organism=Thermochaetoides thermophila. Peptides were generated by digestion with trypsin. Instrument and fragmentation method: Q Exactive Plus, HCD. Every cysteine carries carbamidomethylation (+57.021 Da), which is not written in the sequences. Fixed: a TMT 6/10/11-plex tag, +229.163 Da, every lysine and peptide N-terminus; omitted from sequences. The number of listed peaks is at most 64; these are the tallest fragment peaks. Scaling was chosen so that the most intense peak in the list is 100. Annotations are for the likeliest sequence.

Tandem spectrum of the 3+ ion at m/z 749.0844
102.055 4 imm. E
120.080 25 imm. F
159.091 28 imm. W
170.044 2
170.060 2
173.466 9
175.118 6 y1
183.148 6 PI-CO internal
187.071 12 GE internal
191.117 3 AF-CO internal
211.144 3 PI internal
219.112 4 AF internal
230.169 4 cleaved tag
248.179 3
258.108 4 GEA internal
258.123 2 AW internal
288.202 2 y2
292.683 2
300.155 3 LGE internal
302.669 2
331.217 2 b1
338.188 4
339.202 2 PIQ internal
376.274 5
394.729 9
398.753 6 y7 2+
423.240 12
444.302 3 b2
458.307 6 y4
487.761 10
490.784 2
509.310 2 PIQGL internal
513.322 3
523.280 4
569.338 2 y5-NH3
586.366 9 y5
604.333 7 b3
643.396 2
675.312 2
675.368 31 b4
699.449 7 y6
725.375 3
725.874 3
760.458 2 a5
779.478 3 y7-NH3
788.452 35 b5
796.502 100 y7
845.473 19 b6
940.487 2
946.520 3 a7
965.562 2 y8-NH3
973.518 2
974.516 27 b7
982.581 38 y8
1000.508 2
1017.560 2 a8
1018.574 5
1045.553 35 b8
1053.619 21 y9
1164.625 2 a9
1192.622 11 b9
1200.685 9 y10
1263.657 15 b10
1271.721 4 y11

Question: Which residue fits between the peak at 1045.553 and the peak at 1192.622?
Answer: The gap is 147.069, which matches phenylalanine (F), residue mass 147.068.

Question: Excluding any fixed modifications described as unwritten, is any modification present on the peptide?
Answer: None to report.

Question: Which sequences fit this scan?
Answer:
1. TICALGEAFAWPIQGLIR (very high, 99%)

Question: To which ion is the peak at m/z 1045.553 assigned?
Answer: What appears at m/z 1045.553 is b8, namely the first 8 residues (TICALGEA), charge 1+.

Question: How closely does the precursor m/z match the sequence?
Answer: Expected m/z 749.0837; deviation +1.0 ppm.